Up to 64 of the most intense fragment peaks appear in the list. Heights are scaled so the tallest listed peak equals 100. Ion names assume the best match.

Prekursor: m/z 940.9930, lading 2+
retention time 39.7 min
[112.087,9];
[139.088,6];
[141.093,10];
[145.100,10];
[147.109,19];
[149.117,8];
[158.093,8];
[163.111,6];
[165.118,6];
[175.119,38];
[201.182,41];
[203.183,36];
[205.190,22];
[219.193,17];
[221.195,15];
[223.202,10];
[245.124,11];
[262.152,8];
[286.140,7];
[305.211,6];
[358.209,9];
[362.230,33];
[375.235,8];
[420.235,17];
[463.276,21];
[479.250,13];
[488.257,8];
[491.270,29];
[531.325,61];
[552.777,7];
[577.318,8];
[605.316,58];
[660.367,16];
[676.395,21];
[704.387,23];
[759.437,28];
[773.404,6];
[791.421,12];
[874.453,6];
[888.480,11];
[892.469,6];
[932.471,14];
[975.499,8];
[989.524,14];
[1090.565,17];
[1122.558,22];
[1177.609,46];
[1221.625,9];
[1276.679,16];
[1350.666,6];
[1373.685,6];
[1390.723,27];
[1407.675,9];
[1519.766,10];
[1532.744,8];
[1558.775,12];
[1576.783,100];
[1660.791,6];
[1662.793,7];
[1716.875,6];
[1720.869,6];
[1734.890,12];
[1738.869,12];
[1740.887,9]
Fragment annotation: y1 175.119; y2 262.152; y3 375.235; y5 531.325; y6 660.367; y7 759.437; y8 888.480; y9 989.524; y10 1090.565; y11 1177.609; y12 1276.679; y13 1390.723; y14 1519.766; b1 362.230; b2 491.270; b3 605.316; b4 704.387; b5 791.421; b6 892.469; b8 1122.558; b9 1221.625; b10 1350.666; b11 1407.675; y1-17 158.093; y2-17 245.124; y3-17 358.209; y13-17 1373.685; b5-18 773.404; b6-18 874.453; b7-18 975.499; a2 463.276; a3 577.318; a4 676.395; int. VEG 286.140; imm(R-17) 112.087; whole tag 305.211
Top hit: [iTRAQ8plex]-GENVSTTEVEGVLSR
Confidence: high
Competing matches: nothing close
Elemental formula: C71[13C]7H133N22[15N]O30; Calculated monoisotopic mass: 1879.9794 Da; Bonds covered: 14 of 14; Order not fixed by the main ion series: none

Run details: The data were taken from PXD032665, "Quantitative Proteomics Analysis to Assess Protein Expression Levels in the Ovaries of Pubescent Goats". The sample analysed here came from Capra hircus. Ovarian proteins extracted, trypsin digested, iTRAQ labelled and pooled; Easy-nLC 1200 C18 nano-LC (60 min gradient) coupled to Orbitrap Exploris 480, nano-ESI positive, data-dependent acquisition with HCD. Experimental condition: strain: Anhui white goat; material: ovary; itraq mix: prepubertal and pubertal ovaries. Proteins were proteolysed with trypsin.